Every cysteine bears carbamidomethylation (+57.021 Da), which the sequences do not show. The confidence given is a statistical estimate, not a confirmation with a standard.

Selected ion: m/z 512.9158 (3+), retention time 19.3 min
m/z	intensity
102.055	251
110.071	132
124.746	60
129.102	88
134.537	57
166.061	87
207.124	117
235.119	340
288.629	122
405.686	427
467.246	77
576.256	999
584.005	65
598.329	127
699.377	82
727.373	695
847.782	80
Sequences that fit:
- RAGAELEPHPCSGR [60%]
- something else [40%]
Assignments:
| m/z | ion |
|---|---|
| 576.256 | y5 |
| 288.629 | y5²⁺ |
| 405.686 | y7²⁺ +PH |
| 598.329 | b6 |
| 727.373 | b7 +E |
| 699.377 | a7 |
| 207.124 | int PH-CO |
| 235.119 | int PH |
| 102.055 | E immonium |
| 110.071 | H immonium |

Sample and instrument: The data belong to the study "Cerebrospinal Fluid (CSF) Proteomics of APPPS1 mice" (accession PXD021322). The sample originates from Mus musculus. Conditions of this sample: material: cerebrospinal fluid; time: adult. Digest: trypsin. Fragment spectra were generated by HCD and measured on Q Exactive.